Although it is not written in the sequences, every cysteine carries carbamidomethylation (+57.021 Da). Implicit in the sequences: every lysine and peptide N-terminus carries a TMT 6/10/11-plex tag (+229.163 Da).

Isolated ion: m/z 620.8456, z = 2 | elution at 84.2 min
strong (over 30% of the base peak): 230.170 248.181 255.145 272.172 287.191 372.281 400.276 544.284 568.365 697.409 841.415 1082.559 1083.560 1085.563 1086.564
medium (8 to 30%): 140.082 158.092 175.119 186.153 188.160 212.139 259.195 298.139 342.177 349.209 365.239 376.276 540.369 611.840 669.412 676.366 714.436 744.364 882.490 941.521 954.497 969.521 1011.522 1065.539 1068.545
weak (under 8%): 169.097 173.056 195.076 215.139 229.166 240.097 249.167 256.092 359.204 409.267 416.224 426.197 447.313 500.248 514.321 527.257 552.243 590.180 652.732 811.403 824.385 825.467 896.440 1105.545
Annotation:
ion	m/z
y1	175.119
y2	272.172
y3	359.204
y4	416.224
y5	544.284
y7	744.364
y8	841.415
y9	954.497
b1	287.191
b2	400.276
b4	568.365
b5	697.409
b6	825.467
b7	882.490
b8	969.521
y1-17	158.092
y2-17	255.145
y3-17	342.177
y5-17	527.257
y8-17	824.385
a1	259.195
a2	372.281
a4	540.369
a5	669.412
a8	941.521
parent-18^2+	611.840
internal PA	169.097
internal PAE	298.139
internal PAEQ	426.197
tag ion	230.170
ID: GLPAEQGSPR, probability 0.99
Chemical formula: C50[13C]4H90N15[15N]O17 | Theoretical neutral mass: 1239.6774 Da | Precursor error: -0.6 ppm | Explained intensity: 62% | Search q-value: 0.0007 | Protein match: Spectrin beta chain, non-erythrocytic 1 (SPTBN1, Q01082) | Position in protein: 2131-2140 | Taxon: Homo sapiens | Observed mass: 1239.677 Da | Termini: one end was not made by the enzyme

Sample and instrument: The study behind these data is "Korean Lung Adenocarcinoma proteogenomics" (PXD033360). In terms of species, the sample is from Homo sapiens. Experimental condition: material: lung tissue; clinical group: never-smoker lung adenocarcinoma without EGFR or ALK alteration; extract: tryptic peptides, high-pH reversed-phase fraction, global proteome; fraction: 5. Peptides were produced with trypsin as the protease. Instrument: Q Exactive; fragmentation: HCD.